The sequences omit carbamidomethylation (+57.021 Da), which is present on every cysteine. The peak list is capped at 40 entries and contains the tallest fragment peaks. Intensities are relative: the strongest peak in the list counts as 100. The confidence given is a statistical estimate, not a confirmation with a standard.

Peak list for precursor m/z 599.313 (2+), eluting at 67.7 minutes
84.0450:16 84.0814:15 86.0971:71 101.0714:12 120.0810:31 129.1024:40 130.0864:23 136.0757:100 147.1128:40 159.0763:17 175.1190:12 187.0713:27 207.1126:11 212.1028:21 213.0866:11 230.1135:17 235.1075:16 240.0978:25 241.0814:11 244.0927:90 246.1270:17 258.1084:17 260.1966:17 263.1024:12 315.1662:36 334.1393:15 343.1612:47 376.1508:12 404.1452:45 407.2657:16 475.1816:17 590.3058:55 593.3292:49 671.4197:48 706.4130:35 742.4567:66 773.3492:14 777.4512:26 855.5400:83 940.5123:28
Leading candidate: QEYALGEFLK (confidence 99%)
Mods: none | Theoretical neutral mass: 1196.6077 Da | Matched intensity: 60% | Cleavages seen: 7 of 9 | Neutral mass: 1196.611 Da | Residues whose order the peaks leave open: Q1-E2, G6-E7
Peak assignments:
147.1128,y1
260.1966,y2
407.2657,y3
593.3292,y5
706.4130,y6
777.4512,y7
940.5123,y8
258.1084,b2
129.1024,y1-H2O
130.0864,y1-NH3
240.0978,b2-H2O
241.0814,b2-NH3
404.1452,b3-NH3
475.1816,b4-NH3
773.3492,b7-H2O
101.0714,a1
230.1135,a2
590.3058,precursor-H2O²⁺
207.1126,YA-CO internal
235.1075,YA internal
334.1393,GEF internal
84.0450,imm. E-H2O
84.0814,imm. K-NH3
86.0971,imm. L/I
120.0810,imm. F
136.0757,imm. Y
Further peaks fit a co-eluting peptide: DAGVIAGLNVLR [z=2] - y1 175.1190, b2 187.0713, b3 244.0927, b4 343.1612, y6 671.4197, y7 742.4567, y8 855.5400

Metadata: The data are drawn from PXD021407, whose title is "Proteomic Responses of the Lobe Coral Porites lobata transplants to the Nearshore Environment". Organism: Porites lobata. Reciprocal transplant experiment with lobe coral colonies from a polluted nearshore site and a less polluted offshore site, testing whether the populations are locally adapted. Fragments of three colonies per population were back- or cross-transplanted for 30 days (4 origin-by-site treatments) and the coral host proteome was compared. Experimental condition: material: coral fragment; extract: host S9 post-mitochondrial protein fraction, tryptic digest. The proteins had been digested by trypsin. MS instrument: Q Exactive | fragmentation: HCD.